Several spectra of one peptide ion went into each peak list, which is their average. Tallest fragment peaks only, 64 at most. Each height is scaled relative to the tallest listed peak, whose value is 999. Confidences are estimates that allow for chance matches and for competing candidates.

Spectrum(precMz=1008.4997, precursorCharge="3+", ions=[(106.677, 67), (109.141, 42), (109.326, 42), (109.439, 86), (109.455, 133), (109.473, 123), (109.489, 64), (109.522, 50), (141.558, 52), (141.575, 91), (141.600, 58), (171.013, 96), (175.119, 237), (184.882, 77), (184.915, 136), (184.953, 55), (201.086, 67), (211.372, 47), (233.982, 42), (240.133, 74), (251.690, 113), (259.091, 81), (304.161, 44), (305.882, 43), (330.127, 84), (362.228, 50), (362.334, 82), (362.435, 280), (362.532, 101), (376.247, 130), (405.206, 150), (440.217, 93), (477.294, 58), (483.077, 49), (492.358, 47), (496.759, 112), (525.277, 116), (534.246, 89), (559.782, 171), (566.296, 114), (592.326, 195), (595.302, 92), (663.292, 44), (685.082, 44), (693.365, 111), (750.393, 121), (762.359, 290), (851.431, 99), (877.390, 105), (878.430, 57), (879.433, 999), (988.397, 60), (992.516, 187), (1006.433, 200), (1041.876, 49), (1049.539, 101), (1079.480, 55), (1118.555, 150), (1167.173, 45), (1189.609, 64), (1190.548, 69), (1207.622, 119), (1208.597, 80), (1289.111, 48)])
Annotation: {"879.433": "b6", "762.359": "y6", "175.119": "y1", "1006.433": "y8", "592.326": "b3", "992.516": "b7", "405.206": "y3", "1118.555": "b9-H2O", "376.247": "b1", "750.393": "b5", "1207.622": "b10", "693.365": "b4", "877.390": "y7", "1049.539": "b8", "851.431": "a6", "534.246": "y4", "330.127": "int. AEE", "259.091": "int. EE", "1190.548": "y10", "201.086": "int. AE", "1189.609": "b10-H2O", "988.397": "y8-H2O", "477.294": "b2", "663.292": "y5", "304.161": "y2"}
Best candidate: [iTRAQ8plex]-ATDTGEIGSALLAAEEAIEDVEETER, 99%
Modified residues: an iTRAQ 8-plex tag on the N-terminus; Intensity explained: 55%; Protein: Probable plastid-lipid-associated protein 2, chloroplastic (PAP2, O49629); Residues: 60-85

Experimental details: The sample analysed here came from Arabidopsis thaliana. Fragmentation type: HCD.